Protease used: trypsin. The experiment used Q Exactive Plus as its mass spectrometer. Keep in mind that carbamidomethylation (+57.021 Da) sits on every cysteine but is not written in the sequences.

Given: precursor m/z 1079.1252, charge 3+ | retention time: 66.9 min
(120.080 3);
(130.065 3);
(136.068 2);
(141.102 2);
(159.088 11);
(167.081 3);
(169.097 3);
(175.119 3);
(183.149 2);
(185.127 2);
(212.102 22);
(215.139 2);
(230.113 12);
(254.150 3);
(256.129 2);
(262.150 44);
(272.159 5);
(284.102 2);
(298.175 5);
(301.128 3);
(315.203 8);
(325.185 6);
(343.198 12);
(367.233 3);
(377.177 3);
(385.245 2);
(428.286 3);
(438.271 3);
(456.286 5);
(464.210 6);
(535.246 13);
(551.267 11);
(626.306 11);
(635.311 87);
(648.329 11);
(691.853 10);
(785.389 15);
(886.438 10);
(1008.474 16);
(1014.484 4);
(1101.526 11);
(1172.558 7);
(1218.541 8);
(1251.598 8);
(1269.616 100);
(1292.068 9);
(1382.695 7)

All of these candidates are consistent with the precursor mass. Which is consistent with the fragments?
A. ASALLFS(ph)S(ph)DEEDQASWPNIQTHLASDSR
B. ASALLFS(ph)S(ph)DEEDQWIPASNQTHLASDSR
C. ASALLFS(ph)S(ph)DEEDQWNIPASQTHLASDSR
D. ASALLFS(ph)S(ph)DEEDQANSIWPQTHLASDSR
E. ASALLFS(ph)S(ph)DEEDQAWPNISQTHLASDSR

The answer is ASALLFS(ph)S(ph)DEEDQWNIPASQTHLASDSR, option C.

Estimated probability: 98%
Fragment matches:
imm(F) 120.080
PA-CO internal 141.102
PA internal 169.097
y1 175.119
AL internal 185.127
b3-H2O 212.102
b3 230.113
SAL-H2O internal 254.150
PAS internal 256.129
y2 262.150
SAL internal 272.159
WN internal 301.128
a4 315.203
b4-H2O 325.185
b4 343.198
y3 377.177
SALL internal 385.245
a5 428.286
b5-H2O 438.271
b5 456.286
y4 464.210
y5 535.246
y10^2 551.267
y12-H2O^2 626.306
y12^2 635.311
y6 648.329
y13^2 691.853
y7 785.389
y8 886.438
y10 1101.526
y11 1172.558
y12-H2O 1251.598
y12 1269.616
y13 1382.695